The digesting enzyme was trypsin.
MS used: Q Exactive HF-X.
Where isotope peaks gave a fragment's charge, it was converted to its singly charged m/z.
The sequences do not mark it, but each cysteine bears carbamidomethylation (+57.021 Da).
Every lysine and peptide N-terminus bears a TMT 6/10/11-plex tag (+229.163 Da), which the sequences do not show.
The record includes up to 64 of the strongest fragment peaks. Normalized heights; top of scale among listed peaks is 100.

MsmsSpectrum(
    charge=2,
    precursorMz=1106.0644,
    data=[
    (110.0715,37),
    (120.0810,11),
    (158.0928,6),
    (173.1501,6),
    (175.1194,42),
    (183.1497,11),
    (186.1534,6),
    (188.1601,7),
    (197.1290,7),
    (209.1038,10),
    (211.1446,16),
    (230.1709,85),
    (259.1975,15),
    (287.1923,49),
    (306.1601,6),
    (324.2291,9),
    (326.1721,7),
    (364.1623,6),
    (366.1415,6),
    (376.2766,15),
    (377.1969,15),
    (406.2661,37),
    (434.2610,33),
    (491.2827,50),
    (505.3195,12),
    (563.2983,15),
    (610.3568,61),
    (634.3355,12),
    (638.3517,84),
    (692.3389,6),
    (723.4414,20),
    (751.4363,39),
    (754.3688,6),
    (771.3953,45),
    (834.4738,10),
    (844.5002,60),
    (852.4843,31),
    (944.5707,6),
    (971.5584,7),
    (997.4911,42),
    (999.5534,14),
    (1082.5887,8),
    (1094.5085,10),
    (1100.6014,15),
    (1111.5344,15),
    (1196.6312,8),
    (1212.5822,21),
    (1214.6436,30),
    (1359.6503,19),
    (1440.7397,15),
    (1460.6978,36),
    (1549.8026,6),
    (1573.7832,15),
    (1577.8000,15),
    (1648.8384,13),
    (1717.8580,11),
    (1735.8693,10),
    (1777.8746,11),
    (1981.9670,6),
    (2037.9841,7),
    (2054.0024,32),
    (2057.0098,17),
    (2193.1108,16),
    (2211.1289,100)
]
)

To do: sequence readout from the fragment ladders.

The precursor at m/z 1106.0644 with charge 2+ has a neutral mass of 2210.114 Da.

y ions: C-terminus first, starting mass water plus a proton (19.018):
y1 175.1194: +156.1016 = R
y2 306.1601: +131.0407 = M
y3 377.1969: +71.0368 = A
y5 563.2983: +186.1014 = a gap that may be S + V (this step gives no order)
y6 634.3355: +71.0372 = A
y7 771.3953: +137.0598 = H
y9 997.4911: +226.0958 = a gap that may be E + P (this step gives no order)
y10 1111.5344: +114.0433 = N
y11 1212.5822: +101.0478 = T
y12 1359.6503: +147.0681 = F
y13 1460.6978: +101.0475 = T
y14 1573.7832: +113.0854 = L/I
y16 1777.8746: +204.0914 = a gap that may be F + G (this step gives no order)
From the last y ion to the intact peptide (MH+): 433.25 = a gap that may be F + G, after taking off the terminal +229.16 (this step gives no order)

b ladder (N-terminus first), start = proton (1.007):
b1 287.1923: +286.1850 = G with the terminal +229.16
b2 434.2610: +147.0687 = F
b3 491.2827: +57.0217 = G
b4 638.3517: +147.0690 = F
b5 751.4363: +113.0846 = L/I
b6 852.4843: +101.0480 = T
b7 999.5534: +147.0691 = F
b8 1100.6014: +101.0480 = T
b9 1214.6436: +114.0422 = N
b11 1440.7397: +226.0961 = a gap that may be E + P (this step gives no order)
b12 1577.8000: +137.0603 = H
b13 1648.8384: +71.0384 = A
b14 1735.8693: +87.0309 = S

The complement of y 377.1969 lies 99.06 from b 1735.8693: V

Result: GFGFLTFTN{226.0961}HASVAMR, incomplete where a mass is shown. L is written for L/I.

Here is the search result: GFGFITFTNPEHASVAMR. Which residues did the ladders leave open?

226.0961 = PE (calculated 226.095)
Whole peptide: calculated 2210.115 Da, measured 2210.114.

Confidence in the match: 0.99
Peak annotations: 110.0715: imm. H, 120.0810: imm. F, 158.0928: y1-NH3, 175.1194: y1, 209.1038: internal HA, 230.1709: tag ion, 259.1975: a1, 287.1923: b1, 306.1601: y2, 364.1623: internal PEH, 377.1969: y3, 406.2661: a2, 434.2610: b2, 491.2827: b3, 563.2983: y5, 610.3568: a4, 634.3355: y6, 638.3517: b4, 723.4414: a5, 751.4363: b5, 754.3688: y7-NH3, 771.3953: y7, 834.4738: b6-H2O, 852.4843: b6, 971.5584: a7, 997.4911: y9, 999.5534: b7, 1082.5887: b8-H2O, 1094.5085: y10-NH3, 1100.6014: b8, 1111.5344: y10, 1196.6312: b9-H2O, 1212.5822: y11, 1214.6436: b9, 1359.6503: y12, 1440.7397: b11, 1460.6978: y13, 1549.8026: a12, 1573.7832: y14, 1577.8000: b12, 1648.8384: b13, 1717.8580: b14-H2O, 1735.8693: b14, 1777.8746: y16, 2211.1289: prec